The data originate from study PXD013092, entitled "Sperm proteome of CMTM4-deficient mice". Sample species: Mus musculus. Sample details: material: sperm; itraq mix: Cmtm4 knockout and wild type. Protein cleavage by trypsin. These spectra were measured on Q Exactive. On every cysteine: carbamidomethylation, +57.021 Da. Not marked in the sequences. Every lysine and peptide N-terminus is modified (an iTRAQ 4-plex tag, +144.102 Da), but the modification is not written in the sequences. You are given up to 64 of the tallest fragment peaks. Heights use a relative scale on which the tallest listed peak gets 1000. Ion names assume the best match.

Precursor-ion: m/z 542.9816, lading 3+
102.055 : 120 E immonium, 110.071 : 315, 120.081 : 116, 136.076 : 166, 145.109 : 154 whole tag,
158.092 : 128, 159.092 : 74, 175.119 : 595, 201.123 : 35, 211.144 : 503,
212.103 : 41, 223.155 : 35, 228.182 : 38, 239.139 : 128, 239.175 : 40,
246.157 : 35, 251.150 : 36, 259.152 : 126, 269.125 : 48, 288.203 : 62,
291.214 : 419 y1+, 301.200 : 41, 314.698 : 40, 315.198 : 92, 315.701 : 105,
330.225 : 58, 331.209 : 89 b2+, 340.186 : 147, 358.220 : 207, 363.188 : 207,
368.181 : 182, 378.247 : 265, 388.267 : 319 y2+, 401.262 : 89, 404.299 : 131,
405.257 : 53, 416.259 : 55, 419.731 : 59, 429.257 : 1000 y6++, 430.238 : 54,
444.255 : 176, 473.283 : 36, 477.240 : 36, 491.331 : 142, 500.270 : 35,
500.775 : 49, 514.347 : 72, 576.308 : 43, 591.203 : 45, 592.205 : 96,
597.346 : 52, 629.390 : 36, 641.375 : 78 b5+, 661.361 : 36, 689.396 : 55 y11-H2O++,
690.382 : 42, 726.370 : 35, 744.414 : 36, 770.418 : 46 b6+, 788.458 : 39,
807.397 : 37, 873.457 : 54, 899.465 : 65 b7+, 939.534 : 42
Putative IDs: {"SVPNVEELNIPK": "98%"}
Modified residues: only the fixed ones
Theoretical neutral mass: 1625.9232 Da
Matched intensity: 30%
Bonds covered: 6 of 11
From protein: Beta/gamma crystallin domain-containing protein 3 (Crybg3, Q80W49)
Protein positions: 442-453
Taxon: Mus musculus
Residues whose order the peaks leave open: S1-V2, P3-V5, L8-I10